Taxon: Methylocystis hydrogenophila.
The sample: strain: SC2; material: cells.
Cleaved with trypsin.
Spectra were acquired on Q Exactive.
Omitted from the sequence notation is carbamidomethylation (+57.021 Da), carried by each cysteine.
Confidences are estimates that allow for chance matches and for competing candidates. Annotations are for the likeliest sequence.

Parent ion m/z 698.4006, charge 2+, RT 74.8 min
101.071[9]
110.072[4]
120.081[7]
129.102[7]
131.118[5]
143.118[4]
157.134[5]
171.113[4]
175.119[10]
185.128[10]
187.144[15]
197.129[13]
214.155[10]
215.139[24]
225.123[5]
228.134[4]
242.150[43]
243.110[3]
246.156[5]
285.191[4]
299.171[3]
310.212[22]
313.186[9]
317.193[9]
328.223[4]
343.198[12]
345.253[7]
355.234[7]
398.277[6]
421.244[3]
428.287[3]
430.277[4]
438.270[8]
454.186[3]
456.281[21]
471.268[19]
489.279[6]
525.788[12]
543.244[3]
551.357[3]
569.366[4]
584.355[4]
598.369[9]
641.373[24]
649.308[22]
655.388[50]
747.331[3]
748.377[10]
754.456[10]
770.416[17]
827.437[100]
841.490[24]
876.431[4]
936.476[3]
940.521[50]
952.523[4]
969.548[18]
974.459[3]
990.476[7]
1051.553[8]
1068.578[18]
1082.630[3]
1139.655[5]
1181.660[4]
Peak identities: y1 at 175.119, y2 at 246.156, y3 at 317.193, y4 at 430.277, y6 at 598.369, y7 at 655.388, y8 at 770.416, y9 at 827.437, y10 at 940.521, y11 at 1068.578, y12 at 1181.660, b2 at 215.139, b3 at 328.223, b4 at 456.281, b5 at 569.366, y11-NH3 at 1051.553, y11-H2O^2 at 525.788, b2-H2O at 197.129, b3-H2O at 310.212, b4-H2O at 438.270, b5-H2O at 551.357, a2 at 187.144, a4 at 428.287, internal IG-CO at 143.118, internal AL-CO at 157.134, internal IG at 171.113, internal AL at 185.128, internal IQ-CO at 214.155, internal IQ at 242.150, internal QIG at 299.171, internal TIQ at 343.198, internal IQI at 355.234, immonium Q at 101.071
Proposed peptides:
* LTIQIGDGPALAAR: confident, 99%
Molecular formula: C61H106N18O19
Monoisotopic mass: 1394.7882 Da
Mass error: -1.1 ppm
From protein: Anhydro-N-acetylmuramic acid kinase (anmK, A0ABX6EDS7)
Residues: 116-129
Neutral mass: 1394.787 Da